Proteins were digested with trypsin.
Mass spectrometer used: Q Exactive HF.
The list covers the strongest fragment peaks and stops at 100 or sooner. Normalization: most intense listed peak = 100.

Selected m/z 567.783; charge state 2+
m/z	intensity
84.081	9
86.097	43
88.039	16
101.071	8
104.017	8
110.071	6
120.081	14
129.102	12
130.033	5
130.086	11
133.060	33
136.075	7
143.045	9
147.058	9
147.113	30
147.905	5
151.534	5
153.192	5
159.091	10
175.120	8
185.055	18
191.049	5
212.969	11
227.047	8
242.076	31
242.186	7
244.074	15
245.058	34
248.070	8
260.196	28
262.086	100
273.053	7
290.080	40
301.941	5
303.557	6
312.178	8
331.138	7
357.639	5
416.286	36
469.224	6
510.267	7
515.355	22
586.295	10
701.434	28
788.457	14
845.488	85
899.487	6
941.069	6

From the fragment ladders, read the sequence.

The 2+ precursor ion, m/z 567.783, has neutral mass 1133.551 Da.

Series: y; read from: C-terminus; start: water plus a proton (19.018):
y1 147.113: +128.095 = K
y2 260.196: +113.083 = L/I
y ion 416.286: +156.090 = a gap, perhaps R, or G + V
y ion 515.355: +99.069 = V
y ion 701.434: +186.079 = W
y ion 788.457: +87.023 = S
y ion 845.488: +57.031 = G
The gap from the last y ion to the whole peptide (MH+) is 289.07, which corresponds to a gap, perhaps C(+71.04) + D

Reading, N- to C-terminus: [gap 289.07]GSWV[gap 156.090]LK (unresolved stretches are given as masses). L stands for leucine or isoleucine, which have the same mass.

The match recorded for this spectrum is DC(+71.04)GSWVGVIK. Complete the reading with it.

289.07: DC(+71.04), 289.073 by calculation
156.090: GV, 156.090 by calculation
The peptide's calculated mass is 1133.554 Da.

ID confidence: near certain, 99%
Annotated peaks: 147.113 y1 | 260.196 y2 | 416.286 y4 | 515.355 y5 | 701.434 y6 | 788.457 y7 | 845.488 y8 | 510.267 y9 2+ | 290.080 b2 | 129.102 y1-H2O | 130.086 y1-NH3 | 242.186 y2-H2O | 88.039 a1 | 262.086 a2 | 331.138 int(GSW) | 84.081 imm. K-NH3 | 86.097 imm. L/I | 159.091 imm. W